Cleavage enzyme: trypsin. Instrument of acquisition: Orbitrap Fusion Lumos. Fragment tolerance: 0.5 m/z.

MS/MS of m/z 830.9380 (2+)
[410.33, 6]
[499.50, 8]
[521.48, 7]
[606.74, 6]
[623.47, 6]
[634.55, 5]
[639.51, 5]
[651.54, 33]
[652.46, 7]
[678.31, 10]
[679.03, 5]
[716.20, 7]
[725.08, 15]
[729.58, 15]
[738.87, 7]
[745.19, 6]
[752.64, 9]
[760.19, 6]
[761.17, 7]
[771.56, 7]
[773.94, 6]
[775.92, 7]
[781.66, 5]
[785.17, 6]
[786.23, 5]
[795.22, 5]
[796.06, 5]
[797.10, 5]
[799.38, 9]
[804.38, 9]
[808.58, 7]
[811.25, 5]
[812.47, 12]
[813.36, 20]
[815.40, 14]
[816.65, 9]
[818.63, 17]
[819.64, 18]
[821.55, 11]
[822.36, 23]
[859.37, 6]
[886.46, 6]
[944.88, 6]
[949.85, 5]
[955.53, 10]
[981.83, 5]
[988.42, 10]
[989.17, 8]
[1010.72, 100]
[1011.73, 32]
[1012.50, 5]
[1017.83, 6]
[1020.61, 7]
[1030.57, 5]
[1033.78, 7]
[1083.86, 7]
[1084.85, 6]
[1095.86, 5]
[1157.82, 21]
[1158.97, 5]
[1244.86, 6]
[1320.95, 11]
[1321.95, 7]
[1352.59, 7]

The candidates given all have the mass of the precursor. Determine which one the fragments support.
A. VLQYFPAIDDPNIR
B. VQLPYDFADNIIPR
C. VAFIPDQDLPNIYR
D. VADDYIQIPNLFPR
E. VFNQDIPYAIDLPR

Final answer: A, VLQYFPAIDDPNIR. b and y ions that find a matching peak: 9 for A, 3 for B, 4 for C, 1 for D and 2 for E.

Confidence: 0.99
Peaks accounted for: 499.50 = y4, 729.58 = y6, 1010.72 = y9, 1157.82 = y10, 1320.95 = y11, 725.08 = y12^2, 781.66 = y13^2, 651.54 = b5, 819.64 = b7, 634.55 = b5-NH3, 623.47 = a5, 822.36 = prec-H2O^2, 652.46 = b5 13C, 1011.73 = y9 13C, 1158.97 = y10 13C, 1321.95 = y11 13C